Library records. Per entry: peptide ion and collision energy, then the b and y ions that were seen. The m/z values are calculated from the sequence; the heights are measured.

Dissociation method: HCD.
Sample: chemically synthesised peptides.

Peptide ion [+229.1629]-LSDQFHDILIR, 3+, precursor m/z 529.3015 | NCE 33
175.119:24 [y1]  288.203:6 [y2]  343.254:8 [b1]  383.732:56 [y6(2+)]  401.287:18 [y3]  430.286:5 [b2]
457.266:10 [y7(2+)]  479.253:13 [b6(2+)]  514.371:44 [y4]  521.296:4 [y8(2+)]  536.767:67 [b7(2+)]  545.313:68 [b3]
593.309:20 [b8(2+)]  622.325:5 [y10(2+)]  629.398:100 [y5]  649.851:7 [b9(2+)]  673.372:68 [b4]  766.457:47 [y6]
820.440:56 [b5]  913.525:12 [y7]

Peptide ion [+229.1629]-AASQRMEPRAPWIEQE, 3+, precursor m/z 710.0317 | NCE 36
148.060:21 [y1]  276.119:16 [y2]  301.207:16 [b1]  372.222:37 [b5(2+)]  437.742:11 [b6(2+)]  459.276:11 [b3]
502.263:100 [b7(2+)]  587.335:5 [b4]  628.840:26 [b9(2+)]  664.359:11 [b10(2+)]  712.885:5 [b11(2+)]  801.378:11 [y6]
805.925:11 [b12(2+)]  862.467:11 [b13(2+)]  914.444:11 [y15(2+)]  926.988:16 [b14(2+)]  1003.519:11 [b7]  1125.569:42 [y9]
1385.652:5 [y11]

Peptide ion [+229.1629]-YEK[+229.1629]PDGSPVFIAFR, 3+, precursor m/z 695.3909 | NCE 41
175.119:78 [y1]  322.187:12 [y2]  393.234:49 [b1]  440.271:25 [b3(2+)]  488.797:1 [b4(2+)]  506.309:11 [y4]
522.276:54 [b2]  546.310:100 [b5(2+)]  574.821:19 [b6(2+)]  618.337:65 [b7(2+)]  653.377:23 [y5]  666.864:15 [b8(2+)]
716.398:64 [b9(2+)]  752.445:7 [y6]  781.948:7 [y12(2+)]  789.932:23 [b10(2+)]  846.470:7 [y13(2+)]  849.498:24 [y7]
879.534:5 [b3]  955.527:6 [b13(2+)]  993.552:98 [y9]  1108.579:7 [y10]  1148.635:2 [b6]  1205.631:43 [y11]
1235.667:3 [b7]

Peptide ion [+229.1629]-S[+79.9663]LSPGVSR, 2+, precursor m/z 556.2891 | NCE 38
175.119:100 [y1]  262.151:15 [y2]  358.208:4 [y7(2+)]  397.169:13 [b1]  418.241:3 [y4]  515.294:44 [y5]
597.285:4 [b3]  602.326:15 [y6]  715.410:16 [y7]  751.359:7 [b5]

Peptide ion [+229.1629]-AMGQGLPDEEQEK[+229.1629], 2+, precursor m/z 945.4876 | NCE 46
301.207:100 [b1]  376.276:35 [y1]  432.248:45 [b2]  489.269:37 [b3]  505.318:16 [y2]  617.328:63 [b4]
633.377:10 [y3]  674.349:75 [b5]  762.419:6 [y4]  787.433:13 [b6]  891.462:5 [y5]  999.513:6 [b8]
1103.542:7 [y7]  1128.556:1 [b9]

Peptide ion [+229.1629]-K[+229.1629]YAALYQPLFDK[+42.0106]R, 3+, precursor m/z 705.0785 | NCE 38
175.119:14 [y1]  294.218:7 [b1(2+)]  345.224:100 [y2]  375.749:11 [b2(2+)]  409.232:5 [y6(2+)]  411.268:40 [b3(2+)]
446.786:74 [b4(2+)]  460.251:5 [y3]  503.328:70 [b5(2+)]  584.860:35 [b6(2+)]  587.428:7 [b1]  607.320:11 [y4]
648.889:35 [b7(2+)]  720.404:8 [y5]  750.491:3 [b2]  753.958:2 [b9(2+)]  817.457:47 [y6]  821.529:7 [b3]
885.006:1 [b11(2+)]  892.566:11 [b4]  945.515:5 [y7]  1005.650:9 [b5]  1108.579:6 [y8]  1168.713:5 [b6]
1221.663:2 [y9]  1292.700:2 [y10]  1296.772:3 [b7]

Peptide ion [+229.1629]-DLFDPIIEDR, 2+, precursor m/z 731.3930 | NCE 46
175.119:100 [y1]  290.146:42 [y2]  345.197:91 [b1]  419.188:7 [y3]  458.281:39 [b2]  532.273:7 [y4]
605.350:22 [b3]  645.357:3 [y5]  720.377:87 [b4]  742.409:81 [y6]  817.429:9 [b5]  930.513:4 [b6]
1117.589:2 [y9]

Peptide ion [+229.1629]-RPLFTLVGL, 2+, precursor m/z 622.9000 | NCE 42
132.102:30 [y1]  189.123:39 [y2]  288.192:5 [y3]  372.242:15 [b4(2+)]  386.271:30 [b1]  422.766:100 [b5(2+)]
479.308:54 [b6(2+)]  483.324:1 [b2]  528.842:10 [b7(2+)]  557.353:5 [b8(2+)]  596.408:3 [b3]  743.477:5 [b4]
844.524:21 [b5]  957.608:14 [b6]  1056.677:1 [b7]  1113.698:1 [b8]

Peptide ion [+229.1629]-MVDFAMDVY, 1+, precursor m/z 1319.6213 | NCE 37
361.211:36 [b1]  460.279:15 [b2]  575.306:100 [b3]  722.374:30 [b4]  793.412:21 [b5]  924.452:5 [b6]
1039.479:25 [b7]  1138.547:1 [b8]

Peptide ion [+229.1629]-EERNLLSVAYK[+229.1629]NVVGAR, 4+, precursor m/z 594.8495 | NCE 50
175.119:100 [y1]  246.156:10 [y2]  303.178:30 [y3]  322.682:50 [b3(2+)]  359.213:52 [b1]  379.703:36 [b4(2+)]
402.246:27 [y4]  436.245:23 [b5(2+)]  488.255:37 [b2]  492.787:15 [b6(2+)]  501.314:18 [y5]  536.303:52 [b7(2+)]
568.343:5 [y8(2+)]  585.838:26 [b8(2+)]  588.014:7 [b11(3+)]  603.861:7 [y9(2+)]  615.357:31 [y6]  621.356:38 [b9(2+)]
626.028:6 [b12(3+)]  644.357:6 [b3]  696.912:8 [y11(2+)]  702.888:6 [b10(2+)]  758.399:5 [b4]  871.484:6 [b5]
1071.600:5 [b7]